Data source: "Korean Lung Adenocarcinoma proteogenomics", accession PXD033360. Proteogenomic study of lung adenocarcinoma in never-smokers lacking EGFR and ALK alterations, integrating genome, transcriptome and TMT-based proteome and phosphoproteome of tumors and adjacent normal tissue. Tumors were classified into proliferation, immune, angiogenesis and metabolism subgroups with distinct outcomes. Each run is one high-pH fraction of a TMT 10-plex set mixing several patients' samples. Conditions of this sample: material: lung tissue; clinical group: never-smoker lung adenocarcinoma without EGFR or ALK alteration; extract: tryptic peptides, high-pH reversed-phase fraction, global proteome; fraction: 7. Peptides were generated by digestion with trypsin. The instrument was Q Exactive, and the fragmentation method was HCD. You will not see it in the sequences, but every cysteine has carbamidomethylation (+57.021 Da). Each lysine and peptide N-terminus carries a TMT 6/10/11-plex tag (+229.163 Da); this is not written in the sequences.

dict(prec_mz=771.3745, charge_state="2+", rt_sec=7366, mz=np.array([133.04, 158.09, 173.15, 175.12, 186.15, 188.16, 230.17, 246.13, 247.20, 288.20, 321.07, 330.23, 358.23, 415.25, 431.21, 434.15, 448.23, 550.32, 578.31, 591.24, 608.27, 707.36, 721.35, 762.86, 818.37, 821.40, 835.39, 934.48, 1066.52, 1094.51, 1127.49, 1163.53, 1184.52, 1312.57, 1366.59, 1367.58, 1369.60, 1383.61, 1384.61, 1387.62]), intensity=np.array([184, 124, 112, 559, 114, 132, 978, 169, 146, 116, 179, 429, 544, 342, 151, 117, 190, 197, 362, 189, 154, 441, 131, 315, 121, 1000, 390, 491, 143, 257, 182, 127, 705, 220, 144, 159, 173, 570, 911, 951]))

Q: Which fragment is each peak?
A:
m/z 821.40: b5
m/z 230.17: tag ion
m/z 1184.52: y9
m/z 175.12: y1
m/z 358.23: b1
m/z 934.48: b6
m/z 707.36: b4
m/z 330.23: a1
m/z 835.39: y6
m/z 578.31: b3
m/z 415.25: b2
m/z 762.86: parent-NH3++
m/z 1094.51: b7
m/z 550.32: a3
m/z 448.23: y3
m/z 591.24: y4-NH3
m/z 133.04: imm. C(cam)
m/z 1127.49: y8
m/z 321.07: int. CC
m/z 608.27: y4
m/z 431.21: y3-NH3
m/z 1066.52: a7
m/z 721.35: y5
m/z 158.09: y1-NH3
m/z 818.37: y6-NH3
m/z 434.15: int. LCC
m/z 288.20: y2

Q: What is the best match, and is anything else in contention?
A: QGYENLCCLR (99%)

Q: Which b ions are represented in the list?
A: b1, b2, b3, b4, b5, b6 and b7.

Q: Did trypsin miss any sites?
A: None.

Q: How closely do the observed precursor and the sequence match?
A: The computed m/z is 771.3737; the error is therefore +1.0 ppm.

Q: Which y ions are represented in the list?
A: y1, y2, y3, y4, y5, y6, y8 and y9.